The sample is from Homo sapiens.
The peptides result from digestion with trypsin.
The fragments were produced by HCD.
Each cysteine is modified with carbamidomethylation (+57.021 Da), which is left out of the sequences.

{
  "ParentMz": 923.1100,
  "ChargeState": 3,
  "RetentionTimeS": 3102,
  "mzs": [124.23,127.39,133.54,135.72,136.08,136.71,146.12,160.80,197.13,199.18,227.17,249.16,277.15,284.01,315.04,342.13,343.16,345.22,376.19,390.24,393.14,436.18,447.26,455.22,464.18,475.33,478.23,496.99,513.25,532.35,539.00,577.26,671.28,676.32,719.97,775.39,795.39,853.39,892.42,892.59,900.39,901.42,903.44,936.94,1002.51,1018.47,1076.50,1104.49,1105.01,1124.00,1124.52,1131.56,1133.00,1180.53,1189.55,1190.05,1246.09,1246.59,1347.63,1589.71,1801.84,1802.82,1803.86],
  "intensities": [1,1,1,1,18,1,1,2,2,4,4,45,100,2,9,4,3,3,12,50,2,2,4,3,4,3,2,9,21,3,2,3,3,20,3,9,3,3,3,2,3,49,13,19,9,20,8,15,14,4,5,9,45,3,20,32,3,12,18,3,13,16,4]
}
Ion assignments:
mz,ion
376.19,y3 +SNR
513.25,y4 +H
676.32,y5 +Y
775.39,y6 +V
903.44,y7 +Q
1002.51,y8 +V
1131.56,y9 +E
1246.59,y10 +D
1347.63,y11 +T
795.39,y13++ +EI
1801.84,y15 +PD
901.42,y15++
936.94,y16++ +A
1018.47,y17++ +Y
1104.49,y19++ +GD
1133.00,y20++ +G
1189.55,y21++ +L
1246.09,y22++ +I
277.15,b2 +IY
390.24,b3 +I
892.42,y15-H2O++
1124.00,y20-H2O++
249.16,a2
199.18,internal IL-CO
227.17,internal IL
342.13,internal PDE
343.16,internal LGGD
393.14,internal GGDY
447.26,internal YILG
455.22,internal PDEI
136.08,immonium Y
1190.05,y21++ 13C
Proposed sequence: IYILGGDYAPDEITDEVQVYHSNR
Confidence: 99%
Modified residues: none; Theoretical neutral mass: 2766.3137 Da; Error: -2.0 ppm; Intensity explained: 83%; Backbone bonds with an ion: 17 of 23; Organism: Homo sapiens